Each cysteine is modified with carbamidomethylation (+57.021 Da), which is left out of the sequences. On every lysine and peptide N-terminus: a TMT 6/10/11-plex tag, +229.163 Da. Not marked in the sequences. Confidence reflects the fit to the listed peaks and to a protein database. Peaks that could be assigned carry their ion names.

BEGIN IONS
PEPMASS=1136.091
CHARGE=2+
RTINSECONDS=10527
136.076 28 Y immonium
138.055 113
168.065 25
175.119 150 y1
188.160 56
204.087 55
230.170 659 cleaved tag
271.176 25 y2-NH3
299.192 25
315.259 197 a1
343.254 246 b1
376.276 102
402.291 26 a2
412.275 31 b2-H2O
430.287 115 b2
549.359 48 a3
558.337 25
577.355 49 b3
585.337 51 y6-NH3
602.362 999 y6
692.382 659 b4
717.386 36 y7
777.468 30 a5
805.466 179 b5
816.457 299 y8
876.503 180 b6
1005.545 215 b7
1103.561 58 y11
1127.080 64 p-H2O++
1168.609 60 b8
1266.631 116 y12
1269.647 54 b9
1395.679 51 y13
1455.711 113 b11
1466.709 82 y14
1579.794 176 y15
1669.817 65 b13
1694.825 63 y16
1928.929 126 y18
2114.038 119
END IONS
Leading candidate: ISFDLAEYTADVDGVGTLR 99%
Chemical formula: C98[13C]4H160N23[15N]O34
Calculated monoisotopic mass: 2270.1633 Da
Intensity explained: 91%
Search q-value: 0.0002
Protein match: GDP-mannose 4,6 dehydratase (GMDS, O60547)
Location: 116-134
Organism: Homo sapiens
Observed mass: 2270.167 Da

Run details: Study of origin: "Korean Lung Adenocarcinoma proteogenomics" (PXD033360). The biological material was derived from Homo sapiens. Sample details: material: lung tissue; clinical group: never-smoker lung adenocarcinoma without EGFR or ALK alteration; extract: tryptic peptides, high-pH reversed-phase fraction, global proteome; fraction: 17. The proteins underwent trypsin digestion. These are HCD spectra acquired on Q Exactive.